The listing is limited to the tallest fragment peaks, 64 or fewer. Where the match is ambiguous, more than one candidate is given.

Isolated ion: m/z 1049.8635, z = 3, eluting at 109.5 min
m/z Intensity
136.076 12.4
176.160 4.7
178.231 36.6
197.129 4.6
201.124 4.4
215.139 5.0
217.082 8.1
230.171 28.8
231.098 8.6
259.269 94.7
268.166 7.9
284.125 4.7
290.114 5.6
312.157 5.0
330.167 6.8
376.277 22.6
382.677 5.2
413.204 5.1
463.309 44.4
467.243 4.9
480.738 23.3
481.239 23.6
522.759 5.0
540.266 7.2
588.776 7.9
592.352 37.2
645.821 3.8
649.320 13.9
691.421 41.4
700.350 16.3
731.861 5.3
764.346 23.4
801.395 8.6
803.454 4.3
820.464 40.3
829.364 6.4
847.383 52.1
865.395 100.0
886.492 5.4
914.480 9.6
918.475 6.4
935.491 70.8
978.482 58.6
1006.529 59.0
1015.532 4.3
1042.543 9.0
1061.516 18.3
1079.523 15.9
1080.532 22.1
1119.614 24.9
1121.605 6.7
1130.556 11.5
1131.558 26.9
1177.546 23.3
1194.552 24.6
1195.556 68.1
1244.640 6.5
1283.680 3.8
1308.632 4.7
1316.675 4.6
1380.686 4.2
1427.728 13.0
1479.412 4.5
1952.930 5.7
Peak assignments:
y1 +K(+229.16) 376.277
y2 +S 463.309
y3 +E 592.352
y4 +V 691.421
y5 +E 820.464
y6 +N(+0.98) 935.491
y7 +A 1006.529
y8 +L 1119.614
b4 649.320
b5 +D 764.346
b6 +T 865.395
b7 +I 978.482
b8 +T 1079.523
b9 +D 1194.552
b5-CH4SO 700.350
b6-CH4SO 801.395
b6-H2O 847.383
b7-CH4SO 914.480
b8-CH4SO 1015.532
b8-H2O 1061.516
b9-CH4SO 1130.556
internal TI-H2O 197.129
internal TI 215.139
internal DT 217.082
internal TE 231.098
internal DTI-H2O 312.157
internal DTI 330.167
immonium Y 136.076
cleaved tag 230.171
Possible peptides:
1. (+229.16)-GM(+15.99)SQDTITDLATEIGSYLAN(+0.98)EVESK(+229.16) (prob. 99%)
Chemical formula: C128[13C]8H221N29[15N]2O51S; Calculated monoisotopic mass: 3146.5583 Da; Precursor error: +3.3 ppm; Explained intensity: 62%; Bond coverage: 14 of 24; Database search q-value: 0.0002; Protein: Uncharacterized protein YmfJ (ymfJ, O31768); Organism: Bacillus subtilis; Order not shown by the fragments: G1-Q4, L10-Y17

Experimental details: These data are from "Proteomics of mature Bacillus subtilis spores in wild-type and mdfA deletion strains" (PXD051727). Sample source (organism): Bacillus subtilis PY79. Recorded for this sample: strain: PY79; material: mature spores; extract: high pH reversed-phase peptide fraction; fraction: 3. The digest was prepared with trypsin. Mass spectrometer: Orbitrap Fusion.